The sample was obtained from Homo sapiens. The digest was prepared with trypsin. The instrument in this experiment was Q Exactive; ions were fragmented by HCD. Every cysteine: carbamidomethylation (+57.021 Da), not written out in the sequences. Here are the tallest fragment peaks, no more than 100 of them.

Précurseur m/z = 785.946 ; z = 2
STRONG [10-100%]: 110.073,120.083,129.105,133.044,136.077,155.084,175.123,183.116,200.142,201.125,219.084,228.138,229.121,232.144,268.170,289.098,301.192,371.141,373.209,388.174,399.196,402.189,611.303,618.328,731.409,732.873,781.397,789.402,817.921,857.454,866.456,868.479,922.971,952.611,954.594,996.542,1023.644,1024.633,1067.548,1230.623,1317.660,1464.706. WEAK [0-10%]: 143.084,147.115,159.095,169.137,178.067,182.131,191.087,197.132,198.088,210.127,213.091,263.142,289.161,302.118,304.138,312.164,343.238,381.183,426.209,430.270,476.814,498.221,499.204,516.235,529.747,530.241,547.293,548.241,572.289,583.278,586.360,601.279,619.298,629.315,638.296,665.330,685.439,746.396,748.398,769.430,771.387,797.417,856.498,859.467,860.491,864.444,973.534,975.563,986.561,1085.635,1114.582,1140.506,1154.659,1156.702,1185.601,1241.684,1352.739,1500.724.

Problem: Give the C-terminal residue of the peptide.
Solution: Arginine, i.e. R.

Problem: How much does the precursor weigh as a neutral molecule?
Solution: 1569.877 Da [(m/z − 1.00728) × 2].

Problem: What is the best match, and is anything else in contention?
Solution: DLTSMAPGLVIQAVR
Match probability: 99%
Not ruled out: n/a

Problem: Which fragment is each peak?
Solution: 201.125 [a2], 229.121 [b2], 548.241 [b5], 586.360 [y5], 685.439 [y6], 952.611 [y9], 1023.644 [y10], 1154.659 [y11], 1241.684 [y12]

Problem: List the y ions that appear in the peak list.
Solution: y5, y6, y9, y10, y11 and y12.

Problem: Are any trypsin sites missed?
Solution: None were missed.